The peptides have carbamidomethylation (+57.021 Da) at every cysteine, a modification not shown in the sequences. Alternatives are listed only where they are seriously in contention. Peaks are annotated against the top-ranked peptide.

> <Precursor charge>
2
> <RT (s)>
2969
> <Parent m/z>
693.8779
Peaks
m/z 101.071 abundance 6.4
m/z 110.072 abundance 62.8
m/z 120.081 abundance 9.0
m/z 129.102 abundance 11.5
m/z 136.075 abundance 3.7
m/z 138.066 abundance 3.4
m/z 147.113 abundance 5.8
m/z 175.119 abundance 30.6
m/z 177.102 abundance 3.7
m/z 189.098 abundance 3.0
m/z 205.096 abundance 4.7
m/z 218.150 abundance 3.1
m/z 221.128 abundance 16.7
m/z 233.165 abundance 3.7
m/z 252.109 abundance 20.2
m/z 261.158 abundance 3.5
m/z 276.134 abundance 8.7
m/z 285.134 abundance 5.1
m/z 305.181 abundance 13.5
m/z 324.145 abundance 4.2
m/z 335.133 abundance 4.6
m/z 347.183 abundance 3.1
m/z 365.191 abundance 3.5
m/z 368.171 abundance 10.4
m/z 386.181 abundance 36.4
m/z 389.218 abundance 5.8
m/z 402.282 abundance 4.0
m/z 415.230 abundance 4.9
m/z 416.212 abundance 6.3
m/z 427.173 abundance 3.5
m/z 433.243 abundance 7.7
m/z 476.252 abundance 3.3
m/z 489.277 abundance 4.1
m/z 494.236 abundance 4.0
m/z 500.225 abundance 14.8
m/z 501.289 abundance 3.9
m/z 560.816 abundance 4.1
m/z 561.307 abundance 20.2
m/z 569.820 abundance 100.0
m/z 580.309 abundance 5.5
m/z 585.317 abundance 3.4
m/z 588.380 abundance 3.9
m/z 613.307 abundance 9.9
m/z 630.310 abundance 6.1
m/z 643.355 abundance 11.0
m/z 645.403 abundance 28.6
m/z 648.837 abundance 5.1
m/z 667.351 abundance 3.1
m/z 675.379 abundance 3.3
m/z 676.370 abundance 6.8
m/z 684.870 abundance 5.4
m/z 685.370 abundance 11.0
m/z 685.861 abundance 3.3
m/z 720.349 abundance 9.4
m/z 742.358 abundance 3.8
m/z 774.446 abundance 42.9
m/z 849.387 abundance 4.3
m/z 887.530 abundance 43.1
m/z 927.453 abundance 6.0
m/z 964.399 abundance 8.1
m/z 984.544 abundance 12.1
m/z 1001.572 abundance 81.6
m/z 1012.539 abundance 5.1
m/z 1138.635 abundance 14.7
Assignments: y1+ at 175.119 | y3+ at 402.282 | y5+ at 588.380 | y6+ at 645.403 | y7+ at 774.446 | y8+ at 887.530 | y9+ at 1001.572 | y9++ at 501.289 | y10+ at 1138.635 | y10++ at 569.820 | y11++ at 643.355 | b3+ at 386.181 | b4+ at 500.225 | b5+ at 613.307 | b6+ at 742.358 | y9-NH3+ at 984.544 | y10-H2O++ at 560.816 | y10-NH3++ at 561.307 | b3-H2O+ at 368.171 | a2+ at 221.128 | a5+ at 585.317 | precursor-H2O++ at 684.870 | precursor-NH3++ at 685.370 | int(HN) at 252.109 | int(FH) at 285.134 | int(HNL) at 365.191 | int(HNLE) at 494.236 | H immonium at 110.072 | F immonium at 120.081
Top candidate: TFHNLEGSVVKR
Match confidence: confident
Alternatives: none found
Chemical formula: C61H99N19O18 | Theoretical neutral mass: 1385.7415 Da | Mass error: -0.2 ppm | Share of listed intensity explained: 77% | Backbone bonds with an ion: 9 of 11 | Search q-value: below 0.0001 | Protein match: Endoplasmic reticulum metallopeptidase 1 (Ermp1, Q3UVK0) | Protein positions: 688-699 | Precursor neutral mass: 1385.741 Da | Order not shown by the fragments: S8-V9, V10-K11

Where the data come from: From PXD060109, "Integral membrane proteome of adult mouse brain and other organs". Species sampled: Mus musculus. Sample conditions: genotype: wild type; material: bladder; extract: integral membrane fraction (carbonate-extracted); time: adult. Protein digestion was performed with trypsin.